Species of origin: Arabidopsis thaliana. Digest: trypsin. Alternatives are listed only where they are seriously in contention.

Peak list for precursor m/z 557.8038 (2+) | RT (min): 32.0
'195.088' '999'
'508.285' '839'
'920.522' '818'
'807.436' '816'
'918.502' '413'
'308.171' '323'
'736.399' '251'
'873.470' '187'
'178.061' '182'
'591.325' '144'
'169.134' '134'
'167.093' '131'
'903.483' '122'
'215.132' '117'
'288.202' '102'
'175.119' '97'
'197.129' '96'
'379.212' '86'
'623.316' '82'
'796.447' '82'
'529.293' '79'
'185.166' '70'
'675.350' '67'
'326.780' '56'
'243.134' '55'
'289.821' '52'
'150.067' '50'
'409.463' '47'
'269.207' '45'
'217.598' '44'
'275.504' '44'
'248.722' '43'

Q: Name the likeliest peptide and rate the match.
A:
1. GHIALDYLGR, probability 0.99

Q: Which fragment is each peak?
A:
  175.119 y1
  508.285 y4
  623.316 y5
  736.399 y6
  807.436 y7
  920.522 y8
  529.293 y9++
  195.088 b2
  308.171 b3
  379.212 b4
  167.093 a2

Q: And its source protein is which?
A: Probable alpha,alpha-trehalose-phosphate synthase [UDP-forming] 10 (TPS10, O80738), residues 286 to 295 (other genes whose proteins hold it: 3).

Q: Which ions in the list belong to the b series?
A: b2, b3 and b4.

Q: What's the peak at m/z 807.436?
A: Ion y7 is the peak at m/z 807.436: the last 7 residues (ALDYLGR), charge 1+.

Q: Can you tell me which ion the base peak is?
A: The peak at m/z 195.088 is assigned to b2, which represents the first 2 residues (GH), charge 1+.